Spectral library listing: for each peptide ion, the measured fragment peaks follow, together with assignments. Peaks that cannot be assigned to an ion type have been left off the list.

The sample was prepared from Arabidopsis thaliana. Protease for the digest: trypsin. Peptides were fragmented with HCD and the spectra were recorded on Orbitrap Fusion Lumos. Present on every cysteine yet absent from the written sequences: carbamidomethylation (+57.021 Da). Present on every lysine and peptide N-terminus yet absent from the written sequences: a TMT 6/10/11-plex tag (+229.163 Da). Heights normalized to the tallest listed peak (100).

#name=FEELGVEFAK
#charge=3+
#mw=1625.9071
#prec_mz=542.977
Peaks
120.081	26.9 [imm F]
157.097	2.2 [internal-GV]
191.118	2.5 [internal-FA-CO]
201.123	1.7 [internal-VE-CO]
219.113	1.6 [internal-FA]
224.160	3.2 [y2(2+)]
229.118	2.6 [internal-VE]
230.170	10.5 [tag ion]
286.140	1.0 [internal-GVE]
297.694	2.2 [y3(2+)]
376.276	44.9 [y1]
377.239	3.9 [b1]
429.303	1.1 [y2-H2O]
447.313	62.1 [y2]
478.286	1.1 [a2]
506.281	7.6 [b2]
594.381	43.8 [y3]
607.330	4.8 [a3]
617.314	2.5 [b3-H2O]
635.324	33.6 [b3]
705.413	8.5 [y4-H2O]
720.414	2.9 [a4]
723.424	24.7 [y4]
748.408	17.8 [b4]
777.433	1.2 [a5]
787.418	2.7 [b5-H2O]
805.429	100.0 [b5]
876.503	7.7 [a6]
879.514	1.0 [y6]
886.485	1.3 [b6-H2O]
904.497	22.1 [b6]
1005.546	2.7 [a7]
1033.540	21.6 [b7]
Match probability: 99%

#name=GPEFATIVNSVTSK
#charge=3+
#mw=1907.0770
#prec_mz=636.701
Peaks
120.081	7.4 [imm F]
159.113	2.9 [internal-SV-CO]
184.072	2.9 [internal-NS-H2O]
185.165	1.7 [internal-IV-CO]
187.108	1.4 [internal-SV]
201.124	1.8 [internal-VT]
202.082	4.7 [internal-NS]
213.160	2.4 [internal-IV]
214.119	3.7 [internal-VN]
215.140	1.6 [internal-TI]
230.170	17.8 [tag ion]
283.141	8.6 [internal-VNS-H2O]
301.151	5.2 [internal-VNS]
376.277	31.2 [y1]
463.309	27.0 [y2]
513.288	11.6 [b3]
546.346	2.8 [y3-H2O]
564.357	100.0 [y3]
632.359	2.3 [a4]
660.357	19.1 [b4]
663.425	21.3 [y4]
731.394	24.2 [b5]
750.457	18.7 [y5]
804.447	4.0 [a6]
814.431	42.3 [b6-H2O]
832.442	55.2 [b6]
846.489	4.5 [y6-H2O]
847.479	6.5 [y6-NH3]
864.500	16.8 [y6]
917.530	4.8 [a7]
927.516	5.6 [b7-H2O]
945.527	28.9 [b7]
963.568	8.2 [y7]
1026.578	1.8 [b8-H2O]
1044.596	11.9 [b8]
1158.632	3.0 [b9]
1227.659	4.3 [b10-H2O]
1245.666	2.1 [b10]
Match probability: 99%

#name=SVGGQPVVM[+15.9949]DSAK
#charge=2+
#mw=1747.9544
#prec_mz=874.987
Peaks
230.170	36.4 [tag ion]
289.208	4.8 [a1]
317.203	16.3 [b1]
376.276	15.9 [y1]
388.276	9.1 [a2]
398.262	1.2 [b2-H2O]
416.271	9.5 [b2]
447.314	7.6 [y2]
473.293	6.9 [b3]
502.320	2.7 [a4]
530.315	14.5 [b4]
534.346	38.3 [y3]
630.378	23.5 [a5]
640.359	1.6 [b5-H2O]
649.373	10.3 [y4]
658.373	48.1 [b5]
732.409	21.0 [y5-CH4SO]
755.428	3.8 [b6]
796.408	3.0 [y5]
826.499	9.5 [a7]
831.477	14.2 [y6-CH4SO]
842.987	100.0 [precursor-CH4SO(2+)]
854.494	18.1 [b7]
865.983	2.7 [precursor-H2O(2+)]
895.478	2.1 [y6]
925.567	14.6 [a8]
930.547	3.2 [y7-CH4SO]
953.563	13.0 [b8]
1027.599	37.5 [y8-CH4SO]
1036.603	1.4 [b9-CH4SO]
1091.597	5.9 [y8]
1151.625	12.4 [b10-CH4SO]
1155.664	1.6 [y9-CH4SO]
1212.678	2.2 [y10-CH4SO]
1215.627	3.8 [b10]
1238.659	2.7 [b11-CH4SO]
1269.699	10.2 [y11-CH4SO]
1333.701	1.7 [y11]
1368.770	2.8 [y12-CH4SO]
Match probability: 99%

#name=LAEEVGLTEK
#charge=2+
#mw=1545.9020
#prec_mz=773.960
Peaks
230.171	100.0 [tag ion]
315.260	9.2 [a1]
343.257	24.9 [b1]
376.278	42.4 [y1]
414.294	13.5 [b2]
505.321	5.4 [y2]
543.337	13.2 [b3]
558.311	25.9 [y8-H2O(2+)]
606.370	13.7 [y3]
672.381	27.8 [b4]
764.953	8.8 [precursor-H2O(2+)]
771.450	19.9 [b5]
776.476	26.2 [y5]
828.470	12.8 [b6]
941.554	9.9 [b7]
1004.581	8.5 [y7]
1042.601	6.7 [b8]
1133.630	13.6 [y8]
1171.647	6.6 [b9]
1204.669	19.1 [y9]
Match probability: 99%

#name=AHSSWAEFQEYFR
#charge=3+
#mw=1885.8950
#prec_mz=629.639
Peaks
110.071	13.5 [imm H]
120.081	83.0 [imm F]
136.076	23.2 [imm Y]
159.092	100.0 [imm W]
175.119	54.8 [y1]
219.637	23.1 [b2(2+)]
230.170	63.5 [tag ion]
254.147	24.7 [b3-H2O(2+)]
263.153	18.6 [b3(2+)]
297.664	37.5 [b4-H2O(2+)]
301.207	25.2 [b1]
305.161	12.6 [y2-NH3]
306.669	19.9 [b4(2+)]
322.187	12.9 [y2]
390.703	27.4 [b5-H2O(2+)]
399.709	27.7 [b5(2+)]
405.178	9.4 [internal-EFQ]
410.272	11.5 [a2]
426.222	41.6 [b6-H2O(2+)]
435.227	26.2 [b6(2+)]
438.267	42.9 [b2]
485.251	33.6 [y3]
497.304	8.8 [a3]
499.749	20.5 [b7(2+)]
525.299	20.0 [b3]
584.336	11.7 [a4]
594.320	31.9 [b4-H2O]
612.331	82.7 [b4]
614.293	48.5 [y4]
725.329	24.3 [y11(2+)]
742.352	70.0 [y5]
770.411	10.4 [a5]
780.400	8.2 [b5-H2O]
798.411	22.4 [b5]
869.447	17.0 [b6]
889.420	87.5 [y6]
998.490	12.6 [b7]
1000.456	10.0 [y7-H2O]
1018.463	90.4 [y7]
1089.500	66.4 [y8]
1275.580	14.7 [y9]
1362.600	7.6 [y10]
Match probability: 99%

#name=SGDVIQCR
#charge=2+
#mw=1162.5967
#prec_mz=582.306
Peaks
112.087	5.9 [imm R-NH3]
133.043	8.6 [imm C(cam)]
158.092	17.1 [y1-NH3]
175.119	46.8 [y1]
230.170	45.4 [tag ion]
242.151	4.1 [internal-IQ]
289.097	2.7 [internal-QC]
289.207	5.1 [a1]
317.202	9.6 [b1]
318.123	28.0 [y2-NH3]
335.150	8.9 [y2]
374.223	3.0 [b2]
446.183	10.5 [y3-NH3]
463.210	6.5 [y3]
489.251	100.0 [b3]
559.264	5.0 [y4-NH3]
560.323	5.6 [a4]
573.301	5.9 [precursor-H2O(2+)]
576.292	8.8 [y4]
588.320	94.0 [b4]
673.409	12.2 [a5]
675.361	82.3 [y5]
701.404	53.0 [b5]
773.369	2.7 [y6-NH3]
790.387	5.9 [y6]
801.466	7.6 [a6]
829.463	29.9 [b6]
847.409	14.9 [y7]
Match probability: 99%